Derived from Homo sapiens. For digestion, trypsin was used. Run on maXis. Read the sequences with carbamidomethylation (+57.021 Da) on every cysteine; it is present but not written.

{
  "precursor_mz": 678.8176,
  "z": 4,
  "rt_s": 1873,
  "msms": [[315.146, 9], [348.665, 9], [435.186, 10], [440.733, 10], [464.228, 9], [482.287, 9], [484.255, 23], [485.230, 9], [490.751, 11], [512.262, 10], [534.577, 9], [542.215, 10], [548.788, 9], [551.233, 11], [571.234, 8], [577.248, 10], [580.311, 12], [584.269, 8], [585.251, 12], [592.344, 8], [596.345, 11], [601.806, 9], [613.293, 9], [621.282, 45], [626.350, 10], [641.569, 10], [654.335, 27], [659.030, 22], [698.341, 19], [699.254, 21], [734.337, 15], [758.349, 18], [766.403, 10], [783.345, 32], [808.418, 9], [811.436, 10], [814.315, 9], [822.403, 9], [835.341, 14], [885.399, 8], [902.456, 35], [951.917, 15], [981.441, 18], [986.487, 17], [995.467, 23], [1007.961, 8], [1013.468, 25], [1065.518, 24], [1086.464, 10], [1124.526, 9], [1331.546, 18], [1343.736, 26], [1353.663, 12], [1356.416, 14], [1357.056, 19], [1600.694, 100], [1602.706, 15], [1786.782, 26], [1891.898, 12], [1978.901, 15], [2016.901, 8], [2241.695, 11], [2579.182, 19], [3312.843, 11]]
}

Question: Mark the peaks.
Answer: y4 (621.282); y7 +PAI (902.456); y10++ +GHE (613.293); y13 +SCQ (1600.694); y15 +SV (1786.782); y17++ +LD (1007.961); y18+++ +W (734.337); b5 (512.262); b6 +W (698.341); b7 +L (811.436); b18 (1978.901); y15-NH3++ (885.399); b9-H2O (995.467); b18-NH3++ (981.441)

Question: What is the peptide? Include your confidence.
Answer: GFGHIWLDSVSCQGHEPAIWQCK
Confidence: 99%

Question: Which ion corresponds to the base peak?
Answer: m/z 1600.694, ion y13, the last 13 residues (SCQGHEPAIWQCK), charge 1+.